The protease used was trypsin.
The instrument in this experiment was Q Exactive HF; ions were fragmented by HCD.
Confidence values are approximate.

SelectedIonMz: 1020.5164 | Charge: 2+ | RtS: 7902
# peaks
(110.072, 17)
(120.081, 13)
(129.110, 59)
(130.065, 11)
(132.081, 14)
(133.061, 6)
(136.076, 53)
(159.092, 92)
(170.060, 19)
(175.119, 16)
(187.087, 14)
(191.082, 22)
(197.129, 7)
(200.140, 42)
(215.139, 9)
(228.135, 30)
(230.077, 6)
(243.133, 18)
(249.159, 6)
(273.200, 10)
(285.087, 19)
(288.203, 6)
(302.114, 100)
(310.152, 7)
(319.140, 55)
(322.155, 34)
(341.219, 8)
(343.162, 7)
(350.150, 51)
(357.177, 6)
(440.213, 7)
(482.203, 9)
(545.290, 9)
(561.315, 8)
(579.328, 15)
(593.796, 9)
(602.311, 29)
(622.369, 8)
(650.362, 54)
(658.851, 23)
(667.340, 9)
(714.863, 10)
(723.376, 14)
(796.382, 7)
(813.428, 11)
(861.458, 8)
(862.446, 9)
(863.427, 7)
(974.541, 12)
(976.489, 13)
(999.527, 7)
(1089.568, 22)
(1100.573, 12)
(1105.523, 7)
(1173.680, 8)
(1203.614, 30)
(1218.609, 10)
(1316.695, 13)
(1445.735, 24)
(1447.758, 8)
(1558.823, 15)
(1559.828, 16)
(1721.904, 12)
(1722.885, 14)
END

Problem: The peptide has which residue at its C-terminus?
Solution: Asparagine, written N.

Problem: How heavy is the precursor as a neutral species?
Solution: It is 2039.018 Da, since (m/z − 1.00728) × 2 gives that value.

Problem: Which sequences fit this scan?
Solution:
- NIITHAPNLDNIELYWN	confident, 99%

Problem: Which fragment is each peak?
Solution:
* 133.061 = y(1)
* 319.140 = y(2)
* 482.203 = y(3)
* 228.135 = b(2)
* 341.219 = b(3)
* 579.328 = b(5)
* 650.362 = b(6)
* 861.458 = b(8)
* 974.541 = b(9)
* 1089.568 = b(10)
* 545.290 = b(10) 2+
* 1203.614 = b(11)
* 602.311 = b(11) 2+
* 1316.695 = b(12)
* 658.851 = b(12) 2+
* 1445.735 = b(13)
* 723.376 = b(13) 2+
* 1558.823 = b(14)
* 302.114 = y(2)-NH3
* 561.315 = b(5)-H2O
* 593.796 = b(11)-NH3 2+
* 714.863 = b(13)-NH3 2+
* 200.140 = a(2)
* 622.369 = a(6)
* 197.129 = int IT-H2O
* 215.139 = int IT
* 230.077 = int DN
* 243.133 = int IE
* 310.152 = int THA
* 322.155 = int YW-CO
* 343.162 = int NLD
* 350.150 = int YW
* 357.177 = int NIE
* 440.213 = int PNLD
* 667.340 = int PNLDNI
* 110.072 = imm H
* 136.076 = imm Y
* 159.092 = imm W
* 1559.828 = b(14) iso1